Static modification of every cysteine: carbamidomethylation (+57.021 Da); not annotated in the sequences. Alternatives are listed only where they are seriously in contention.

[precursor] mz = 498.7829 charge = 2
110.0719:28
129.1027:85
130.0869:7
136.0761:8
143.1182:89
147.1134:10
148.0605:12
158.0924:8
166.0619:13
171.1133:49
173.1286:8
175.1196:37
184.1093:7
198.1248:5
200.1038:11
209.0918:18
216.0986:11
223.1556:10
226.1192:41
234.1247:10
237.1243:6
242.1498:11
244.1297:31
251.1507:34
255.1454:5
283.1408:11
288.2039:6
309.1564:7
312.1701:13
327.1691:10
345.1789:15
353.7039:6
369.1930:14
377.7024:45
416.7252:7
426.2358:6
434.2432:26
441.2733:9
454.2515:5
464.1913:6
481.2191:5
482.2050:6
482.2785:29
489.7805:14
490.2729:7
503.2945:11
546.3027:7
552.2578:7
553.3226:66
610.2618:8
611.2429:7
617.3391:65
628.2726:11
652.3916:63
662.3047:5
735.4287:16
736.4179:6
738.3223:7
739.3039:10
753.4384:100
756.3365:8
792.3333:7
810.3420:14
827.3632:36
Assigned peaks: {"y1 +R": 175.1196, "y5": 553.3226, "y6 +V": 652.3916, "y7 +T": 753.4384, "y8^2 +K": 441.2733, "b2 +DK": 244.1297, "b3 +T": 345.1789, "y1-NH3": 158.0924, "y7-H2O": 735.4287, "y7-NH3": 736.4179, "b2-H2O": 226.1192, "b3-H2O": 327.1691, "b4-H2O": 426.2358, "parent-H2O^2": 489.7805, "parent-NH3^2": 490.2729, "int ALG": 242.1498, "immonium H": 110.0719}
Suggested sequence: DKTVALGHR
How sure: 0.99
Molecular formula: C42H73N15O13
Precursor error: +0.0 ppm
Intensity explained: 37%
Backbone bonds with an ion: 5 of 8
Taxon: Danio rerio
Residues the ladder does not order: A5-H8

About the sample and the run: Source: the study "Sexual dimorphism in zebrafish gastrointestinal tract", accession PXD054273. The sample derives from Danio rerio. Sample conditions: material: gastrointestinal tract. Enzyme: trypsin. MS2 spectra: HCD, acquired on Q Exactive HF.